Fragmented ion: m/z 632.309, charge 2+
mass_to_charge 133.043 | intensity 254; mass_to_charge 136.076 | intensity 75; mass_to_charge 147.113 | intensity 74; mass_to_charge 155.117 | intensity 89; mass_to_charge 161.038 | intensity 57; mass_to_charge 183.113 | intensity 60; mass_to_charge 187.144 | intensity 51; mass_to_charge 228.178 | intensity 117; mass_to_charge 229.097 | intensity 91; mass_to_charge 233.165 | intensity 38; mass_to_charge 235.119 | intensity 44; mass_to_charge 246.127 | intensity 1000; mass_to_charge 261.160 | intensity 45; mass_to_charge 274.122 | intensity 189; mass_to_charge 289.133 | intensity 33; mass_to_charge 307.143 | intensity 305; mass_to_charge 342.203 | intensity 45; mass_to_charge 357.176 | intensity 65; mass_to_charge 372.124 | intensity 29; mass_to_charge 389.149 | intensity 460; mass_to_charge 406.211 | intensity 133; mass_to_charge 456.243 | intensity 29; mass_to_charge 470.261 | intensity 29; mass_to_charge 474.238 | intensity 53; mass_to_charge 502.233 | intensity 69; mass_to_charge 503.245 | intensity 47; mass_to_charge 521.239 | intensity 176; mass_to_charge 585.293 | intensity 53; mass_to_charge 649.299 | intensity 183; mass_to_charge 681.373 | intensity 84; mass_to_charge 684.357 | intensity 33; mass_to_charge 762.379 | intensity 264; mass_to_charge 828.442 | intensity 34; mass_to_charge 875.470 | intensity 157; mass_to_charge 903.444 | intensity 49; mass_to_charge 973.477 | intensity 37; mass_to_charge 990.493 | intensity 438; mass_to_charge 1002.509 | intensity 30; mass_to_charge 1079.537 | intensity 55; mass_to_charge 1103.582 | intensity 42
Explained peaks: 147.113 [y1 +K] | 307.143 [y2 +C(+57.02)] | 406.211 [y3 +V] | 521.239 [y4 +D] | 649.299 [y5 +Q] | 762.379 [y6 +L] | 875.470 [y7 +L] | 990.493 [y8 +D] | 1103.582 [y9 +L] | 274.122 [b2 +C(+57.02)L] | 389.149 [b3 +D] | 502.233 [b4 +L] | 289.133 [y2-H2O] | 133.043 [a1] | 246.127 [a2] | 474.238 [a4] | 342.203 [int LDL] | 357.176 [int LQD] | 456.243 [int LQDV] | 470.261 [int DLLQ]
Proposed peptide: C(+57.02)LDLLQDVC(+57.02)K
Confidence in the match: 99%
Elemental formula: C52H90N14O18S2
Calculated mass: 1262.5999 Da
Explained intensity: 78%

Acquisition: The sample comes from Equus caballus. Sample details: material: seminal plasma. The peptides result from digestion with trypsin. The fragmentation method was HCD, and the measurements were made on Q Exactive HF.